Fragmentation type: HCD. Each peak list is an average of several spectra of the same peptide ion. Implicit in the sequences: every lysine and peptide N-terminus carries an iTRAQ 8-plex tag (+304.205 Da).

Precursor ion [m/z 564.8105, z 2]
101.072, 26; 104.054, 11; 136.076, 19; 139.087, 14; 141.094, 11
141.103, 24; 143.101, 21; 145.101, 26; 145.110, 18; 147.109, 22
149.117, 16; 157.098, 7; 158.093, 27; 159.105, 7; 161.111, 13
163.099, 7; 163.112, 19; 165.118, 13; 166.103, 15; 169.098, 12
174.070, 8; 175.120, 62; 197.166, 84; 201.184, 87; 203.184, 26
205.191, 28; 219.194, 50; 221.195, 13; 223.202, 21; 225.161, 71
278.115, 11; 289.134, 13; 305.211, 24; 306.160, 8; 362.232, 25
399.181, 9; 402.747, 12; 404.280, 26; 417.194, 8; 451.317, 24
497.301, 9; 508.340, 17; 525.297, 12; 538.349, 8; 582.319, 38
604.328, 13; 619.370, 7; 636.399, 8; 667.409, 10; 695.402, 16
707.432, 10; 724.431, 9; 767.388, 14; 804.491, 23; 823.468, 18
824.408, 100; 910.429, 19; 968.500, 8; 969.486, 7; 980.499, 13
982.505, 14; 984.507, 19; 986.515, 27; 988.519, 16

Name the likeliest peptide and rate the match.
  GYGLQMR - confident

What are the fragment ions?
175.12	y1 +R
306.16	y2 +M
604.33	y5 +GLQ
767.39	y6 +Y
362.23	b1 +G
525.30	b2 +Y
582.32	b3 +G
695.40	b4 +L
823.47	b5 +Q
158.09	y1-NH3
289.13	y2-NH3
417.19	y3-NH3
497.30	a2
667.41	a4
101.07	Q immonium
104.05	M immonium
136.08	Y immonium
305.21	intact tag

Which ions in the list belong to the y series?
y1, y2, y5 and y6.

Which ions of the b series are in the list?
b1, b2, b3, b4 and b5.